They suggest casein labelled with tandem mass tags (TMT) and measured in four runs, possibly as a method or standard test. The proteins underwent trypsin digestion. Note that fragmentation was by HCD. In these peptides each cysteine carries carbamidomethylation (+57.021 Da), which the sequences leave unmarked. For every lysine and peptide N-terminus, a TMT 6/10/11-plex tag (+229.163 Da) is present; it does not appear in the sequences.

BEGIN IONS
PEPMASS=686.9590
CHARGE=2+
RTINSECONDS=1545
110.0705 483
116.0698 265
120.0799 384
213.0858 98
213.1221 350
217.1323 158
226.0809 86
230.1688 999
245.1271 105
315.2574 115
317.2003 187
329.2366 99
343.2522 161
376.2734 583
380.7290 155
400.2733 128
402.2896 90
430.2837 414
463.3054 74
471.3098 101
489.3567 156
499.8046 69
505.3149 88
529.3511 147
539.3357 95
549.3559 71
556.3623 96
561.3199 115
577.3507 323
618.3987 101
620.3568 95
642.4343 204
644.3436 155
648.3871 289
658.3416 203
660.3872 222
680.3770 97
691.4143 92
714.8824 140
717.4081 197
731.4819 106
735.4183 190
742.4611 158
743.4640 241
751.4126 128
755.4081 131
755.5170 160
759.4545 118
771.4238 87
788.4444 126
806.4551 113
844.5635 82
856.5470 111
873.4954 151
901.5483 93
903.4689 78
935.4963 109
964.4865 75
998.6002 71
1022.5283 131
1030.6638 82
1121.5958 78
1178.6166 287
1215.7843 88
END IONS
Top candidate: LSVLLLEK, 99%
Modified residues: only the fixed ones | Molecular formula: C59[13C]8H119N11[15N]2O16 | Cleavages seen: 7 of 7 | Precursor neutral mass: 1371.903 Da | Order taken from the database: none
Matched peaks:
- 230.17: cleaved tag
- 315.26: a1
- 343.25: b1
- 376.27: y1
- 402.29: a2
- 430.28: b2
- 505.31: y2
- 529.35: b3
- 618.40: y3
- 642.43: b4
- 731.48: y4
- 755.52: b5
- 844.56: y5
- 1030.66: y7
Likely also present: VAFTGSTEVGHLIQVAAGSSNLK/4 at m/z 686.89, with b2 400.27, y2 489.36, b4 648.39, b8 1022.53, b9 1121.60, b10 1178.62